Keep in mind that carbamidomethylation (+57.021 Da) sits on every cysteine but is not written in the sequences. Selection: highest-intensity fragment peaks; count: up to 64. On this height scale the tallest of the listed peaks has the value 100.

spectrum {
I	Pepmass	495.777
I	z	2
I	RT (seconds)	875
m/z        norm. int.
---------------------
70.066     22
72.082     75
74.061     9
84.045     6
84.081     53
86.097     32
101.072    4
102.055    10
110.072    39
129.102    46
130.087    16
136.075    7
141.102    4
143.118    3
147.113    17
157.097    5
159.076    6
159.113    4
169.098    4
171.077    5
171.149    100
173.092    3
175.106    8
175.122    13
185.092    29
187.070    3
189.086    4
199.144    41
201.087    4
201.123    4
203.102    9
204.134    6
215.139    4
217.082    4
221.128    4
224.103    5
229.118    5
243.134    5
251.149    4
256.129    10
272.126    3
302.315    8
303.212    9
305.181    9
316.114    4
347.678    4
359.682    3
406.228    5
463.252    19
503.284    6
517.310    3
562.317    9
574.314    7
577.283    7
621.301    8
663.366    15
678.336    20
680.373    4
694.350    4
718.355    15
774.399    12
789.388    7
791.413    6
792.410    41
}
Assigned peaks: 147.113 y(1) +K; 204.134 y(2) +G; 305.181 y(3) +T; 406.228 y(4) +T; 463.252 y(5) +G; 562.317 y(6) +V; 663.366 y(7) +T; 792.410 y(8) +E; 199.144 b(2) +VV; 129.102 y(1)-H2O; 130.087 y(1)-NH3; 774.399 y(8)-H2O; 171.149 a(2); 157.097 internal-VG; 159.076 internal-GT; 175.106 internal-TT-CO; 185.092 internal-TT-H2O; 201.123 internal-TV; 203.102 internal-TT; 229.118 internal-VE; 72.082 V immonium; 74.061 T immonium; 84.045 E-H2O immonium; 84.081 K-NH3 immonium; 102.055 E immonium
Best hit: VVETVGTTGK, 0.99
PTMs: none; Molecular formula: C42H75N11O16; Protein: ADP-ribosylation factor(Arf)/Arf-like (Arl) small GTPase (QR46_0861, A0A132NYK5); Taxon: Giardia duodenalis; Precursor neutral mass: 989.539 Da

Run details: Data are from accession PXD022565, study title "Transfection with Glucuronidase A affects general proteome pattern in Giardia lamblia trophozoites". Species of origin: Giardia duodenalis assemblage B. The study tests how stable transfection with a plasmid expressing a foreign gene (E. coli glucuronidase A, GusA, with a puromycin resistance marker) changes the whole proteome of Giardia lamblia WBC6 trophozoites. Untransfected and GusA-transfected trophozoites were compared by label-free shotgun proteomics with three biological replicates each and three repeat injections. Protease for the digest: trypsin. Fragmentation by HCD; spectra measured on Q Exactive HF.